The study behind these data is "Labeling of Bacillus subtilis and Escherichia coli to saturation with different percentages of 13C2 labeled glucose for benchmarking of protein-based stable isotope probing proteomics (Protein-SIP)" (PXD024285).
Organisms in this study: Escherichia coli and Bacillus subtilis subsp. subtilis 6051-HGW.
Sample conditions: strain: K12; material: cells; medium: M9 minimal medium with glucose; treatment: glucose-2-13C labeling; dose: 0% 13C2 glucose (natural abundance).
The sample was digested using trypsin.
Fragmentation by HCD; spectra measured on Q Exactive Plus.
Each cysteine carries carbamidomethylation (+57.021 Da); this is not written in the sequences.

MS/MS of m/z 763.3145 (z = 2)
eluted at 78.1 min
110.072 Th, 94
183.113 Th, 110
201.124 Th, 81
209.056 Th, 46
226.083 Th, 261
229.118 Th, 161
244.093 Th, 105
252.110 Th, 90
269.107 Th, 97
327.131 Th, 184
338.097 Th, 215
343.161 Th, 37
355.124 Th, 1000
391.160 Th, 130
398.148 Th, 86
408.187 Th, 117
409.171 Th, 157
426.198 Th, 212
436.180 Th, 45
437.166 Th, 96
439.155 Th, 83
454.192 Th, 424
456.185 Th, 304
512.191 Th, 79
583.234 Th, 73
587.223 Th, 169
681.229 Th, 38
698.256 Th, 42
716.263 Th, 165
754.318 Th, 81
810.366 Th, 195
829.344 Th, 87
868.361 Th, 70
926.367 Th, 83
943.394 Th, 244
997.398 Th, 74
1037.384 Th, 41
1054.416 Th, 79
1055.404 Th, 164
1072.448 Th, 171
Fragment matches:
y4: 456.185
y5: 587.223
y6: 716.263
y7: 829.344
y8: 943.394
y9: 1072.448
b2: 226.083
b3: 355.124
b4: 454.192
b5: 583.234
b7: 810.366
y4-NH3: 439.155
y6-H2O: 698.256
y8-NH3: 926.367
y9-H2O: 1054.416
y9-NH3: 1055.404
b2-NH3: 209.056
b3-NH3: 338.097
b4-H2O: 436.180
b4-NH3: 437.166
a3: 327.131
a4: 426.198
prec-H2O++: 754.318
int(EV-CO): 201.124
int(EV): 229.118
int(NE): 244.093
int(HN): 252.110
int(MH): 269.107
int(NEV): 343.161
int(EMH): 398.148
int(EMHN): 512.191
imm. H: 110.072
Peptide matches:
1) (-17.03)-QNEVENLEMHNEG: 99%
Formula: C61H92N18O26S
Monoisotopic mass: 1524.6151 Da
Precursor mass error: -0.4 ppm
Bonds covered: 8 of 12
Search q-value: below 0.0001
Taxon: Escherichia coli